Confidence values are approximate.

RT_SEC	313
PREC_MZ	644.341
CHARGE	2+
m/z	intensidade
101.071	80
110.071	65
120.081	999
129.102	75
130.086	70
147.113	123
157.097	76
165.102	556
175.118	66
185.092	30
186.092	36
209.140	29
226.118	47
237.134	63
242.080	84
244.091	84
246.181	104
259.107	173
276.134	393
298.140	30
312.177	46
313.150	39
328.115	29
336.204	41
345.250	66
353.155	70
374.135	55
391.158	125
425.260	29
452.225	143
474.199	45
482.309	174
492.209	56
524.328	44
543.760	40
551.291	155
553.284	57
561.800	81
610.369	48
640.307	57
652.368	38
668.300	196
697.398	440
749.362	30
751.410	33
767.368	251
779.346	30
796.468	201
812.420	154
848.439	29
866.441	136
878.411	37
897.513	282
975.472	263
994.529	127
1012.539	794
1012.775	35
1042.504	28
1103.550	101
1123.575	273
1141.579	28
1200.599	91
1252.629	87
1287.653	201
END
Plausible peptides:
  FQDTVSQHVVK | secure
Molecular formula: C57H90N16O18
Bonds covered: 9 of 10
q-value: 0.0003
Order taken from the database: F1-Q2
Ions assigned:
147.113 y1
246.181 y2
345.250 y3
482.309 y4
610.369 y5
697.398 y6
796.468 y7
897.513 y8
1012.539 y9
276.134 b2
391.158 b3
492.209 b4
1042.504 b9
1141.579 b10
129.102 y1-H2O
130.086 y1-NH3
994.529 y9-H2O
561.800 y10-H2O^2+
259.107 b2-NH3
374.135 b3-NH3
474.199 b4-H2O
209.140 internal-HV-CO
237.134 internal-HV
244.091 internal-QD
336.204 internal-HVV
353.155 internal-SQH
452.225 internal-VSQH
101.071 immonium Q
110.071 immonium H
120.081 immonium F

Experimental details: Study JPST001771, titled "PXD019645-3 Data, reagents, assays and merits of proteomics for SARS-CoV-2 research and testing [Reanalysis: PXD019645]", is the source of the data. Recorded for this sample: material: cells. Cleavage enzyme: trypsin. MS/MS acquired on Orbitrap Fusion Lumos.